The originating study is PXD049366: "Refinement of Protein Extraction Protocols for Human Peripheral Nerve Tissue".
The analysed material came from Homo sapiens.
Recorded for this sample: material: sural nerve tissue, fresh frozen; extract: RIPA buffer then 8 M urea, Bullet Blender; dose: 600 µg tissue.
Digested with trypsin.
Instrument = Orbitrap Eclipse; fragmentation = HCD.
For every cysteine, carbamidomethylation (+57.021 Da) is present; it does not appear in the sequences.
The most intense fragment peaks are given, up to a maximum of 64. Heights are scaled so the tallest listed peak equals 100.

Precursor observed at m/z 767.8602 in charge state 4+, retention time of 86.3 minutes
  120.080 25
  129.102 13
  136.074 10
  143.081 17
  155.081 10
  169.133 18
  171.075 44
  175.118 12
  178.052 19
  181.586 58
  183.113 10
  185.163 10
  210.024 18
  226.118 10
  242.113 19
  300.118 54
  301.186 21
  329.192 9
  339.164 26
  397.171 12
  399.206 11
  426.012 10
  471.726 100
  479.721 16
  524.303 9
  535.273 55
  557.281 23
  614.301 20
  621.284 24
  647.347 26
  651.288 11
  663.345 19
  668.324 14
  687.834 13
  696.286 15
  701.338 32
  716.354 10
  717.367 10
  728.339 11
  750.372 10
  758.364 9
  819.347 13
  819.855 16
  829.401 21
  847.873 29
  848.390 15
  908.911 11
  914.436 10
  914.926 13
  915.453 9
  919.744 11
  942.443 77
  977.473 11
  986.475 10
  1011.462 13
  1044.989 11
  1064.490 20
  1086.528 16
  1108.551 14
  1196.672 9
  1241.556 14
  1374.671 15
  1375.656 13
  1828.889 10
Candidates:
* GLPGPPGAP[+15.9949]GPQGFQGPP[+15.9949]GEP[+15.9949]GEP[+15.9949]GASGPMGPR - 30%
Observed mass: 3067.412 Da
Ions assigned: 471.726 y10^2 | 942.443 y10 | 300.118 internal-P[+15.9949]GE | 701.338 y7 | 847.873 y18^2 | 339.164 internal-PGAP[+15.9949] | 647.347 b8 | 120.080 immonium F | 621.284 y13^2 | 557.281 y5 | 829.401 y9 | 614.301 y6 | 242.113 internal-GAP[+15.9949] | 1374.671 b15 | 1241.556 y13 | 397.171 internal-PP[+15.9949]GE | 175.118 y1 | 226.118 internal-PGA | 329.192 y3